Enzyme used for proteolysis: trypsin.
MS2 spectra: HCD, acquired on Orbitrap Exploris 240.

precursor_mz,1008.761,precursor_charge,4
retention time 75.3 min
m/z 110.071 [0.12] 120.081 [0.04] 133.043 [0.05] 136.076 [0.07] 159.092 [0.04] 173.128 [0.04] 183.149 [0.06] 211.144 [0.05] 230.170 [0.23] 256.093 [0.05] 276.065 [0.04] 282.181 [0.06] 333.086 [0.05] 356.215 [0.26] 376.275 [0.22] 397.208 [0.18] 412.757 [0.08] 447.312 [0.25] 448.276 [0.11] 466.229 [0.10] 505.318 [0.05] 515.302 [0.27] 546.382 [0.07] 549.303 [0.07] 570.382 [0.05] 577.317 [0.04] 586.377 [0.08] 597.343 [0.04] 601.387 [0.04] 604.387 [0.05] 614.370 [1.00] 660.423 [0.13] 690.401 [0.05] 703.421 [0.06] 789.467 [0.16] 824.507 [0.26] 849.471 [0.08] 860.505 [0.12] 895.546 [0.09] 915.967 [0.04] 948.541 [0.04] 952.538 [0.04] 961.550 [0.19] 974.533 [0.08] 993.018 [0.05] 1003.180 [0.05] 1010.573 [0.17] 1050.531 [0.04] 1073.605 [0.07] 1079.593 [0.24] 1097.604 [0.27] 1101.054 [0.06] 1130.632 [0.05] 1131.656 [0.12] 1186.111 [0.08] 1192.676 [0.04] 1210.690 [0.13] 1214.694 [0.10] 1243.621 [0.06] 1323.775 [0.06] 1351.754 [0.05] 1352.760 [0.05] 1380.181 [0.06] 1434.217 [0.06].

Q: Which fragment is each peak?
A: 110.071 [immonium H]; 120.081 [immonium F]; 133.043 [immonium C(cam)]; 136.076 [immonium Y]; 183.149 [int(PL-CO)]; 211.144 [int(PL)]; 230.170 [cleaved tag]; 276.065 [int(C(+57.02)D)]; 282.181 [int(PLA)]; 333.086 [int(C(+57.02)DG)]; 376.275 [y1]; 397.208 [int(PLAD)]; 447.312 [y2]; 515.302 [b3]; 546.382 [y3]; 586.377 [a4]; 614.370 [b4]; 660.423 [y4]; 789.467 [y5]; 824.507 [b6]; 860.505 [y6]; 895.546 [b7]; 961.550 [y7]; 1010.573 [b8]; 1079.593 [b9-H2O]; 1097.604 [b9]; 1131.656 [y9]; 1192.676 [b10-H2O]; 1210.690 [b10]; 1214.694 [y10-CH4SO]; 1323.775 [b11]; 1351.754 [y11-CH4SO]; 1352.760 [y11-CH4SO isotope]

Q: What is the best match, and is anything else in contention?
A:
1. (+229.16)-VGEVPLADSILC(+57.02)DGLTDAFHNYHM(+15.99)GITAENVAK(+229.16)	high, 99%

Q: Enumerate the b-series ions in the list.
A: b3, b4, b6, b7, b8, b9, b10 and b11.

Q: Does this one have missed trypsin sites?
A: Missed sites: 0.

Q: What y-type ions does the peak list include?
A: y1, y2, y3, y4, y5, y6, y7 and y9.

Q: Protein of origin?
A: Acetyl-Coenzyme A acetyltransferase 3 (Acat3, Q80X81), residues 137 to 169.